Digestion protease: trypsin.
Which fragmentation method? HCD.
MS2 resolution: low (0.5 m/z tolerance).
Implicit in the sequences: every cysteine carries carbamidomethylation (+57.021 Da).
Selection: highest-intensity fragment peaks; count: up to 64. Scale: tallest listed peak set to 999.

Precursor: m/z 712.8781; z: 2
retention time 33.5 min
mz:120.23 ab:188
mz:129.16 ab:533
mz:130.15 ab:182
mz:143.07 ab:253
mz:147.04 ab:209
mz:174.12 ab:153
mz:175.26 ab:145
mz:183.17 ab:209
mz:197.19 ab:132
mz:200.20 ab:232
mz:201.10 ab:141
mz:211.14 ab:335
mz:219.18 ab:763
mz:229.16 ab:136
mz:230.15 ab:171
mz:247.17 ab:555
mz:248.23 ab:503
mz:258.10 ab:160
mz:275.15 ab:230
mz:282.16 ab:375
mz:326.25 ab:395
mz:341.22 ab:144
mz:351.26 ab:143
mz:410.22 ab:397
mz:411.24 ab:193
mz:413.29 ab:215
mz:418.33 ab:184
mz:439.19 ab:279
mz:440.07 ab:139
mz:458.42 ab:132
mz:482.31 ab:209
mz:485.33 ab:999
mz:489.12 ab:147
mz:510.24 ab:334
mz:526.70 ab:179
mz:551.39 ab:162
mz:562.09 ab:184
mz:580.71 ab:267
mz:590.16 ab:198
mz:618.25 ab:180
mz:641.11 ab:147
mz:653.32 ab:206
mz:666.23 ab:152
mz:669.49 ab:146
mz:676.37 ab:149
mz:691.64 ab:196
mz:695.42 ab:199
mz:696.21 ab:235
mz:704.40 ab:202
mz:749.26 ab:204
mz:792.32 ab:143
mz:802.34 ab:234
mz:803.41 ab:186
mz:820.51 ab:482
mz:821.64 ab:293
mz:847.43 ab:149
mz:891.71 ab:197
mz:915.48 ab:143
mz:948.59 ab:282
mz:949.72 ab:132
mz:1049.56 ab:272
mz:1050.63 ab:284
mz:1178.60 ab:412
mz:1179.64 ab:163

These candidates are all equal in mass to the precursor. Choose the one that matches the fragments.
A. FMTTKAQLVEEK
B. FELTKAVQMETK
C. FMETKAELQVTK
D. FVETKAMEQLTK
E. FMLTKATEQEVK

Selected: D, FVETKAMEQLTK. The b and y ions that match come to 1 for A, 2 for B, 3 for C, 13 for D and 4 for E.

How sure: near certain
What each peak is: 129.16 [y1-H2O] | 147.04 [y1] | 219.18 [a2] | 229.16 [b2-H2O] | 230.15 [y2-H2O or b2-NH3] | 247.17 [b2] | 248.23 [y2] | 618.25 [y5] | 676.37 [b6] | 820.51 [y7] | 821.64 [y7 M+1] | 948.59 [y8] | 949.72 [y8 M+1] | 1049.56 [y9] | 1178.60 [y10] | 1179.64 [y10 M+1]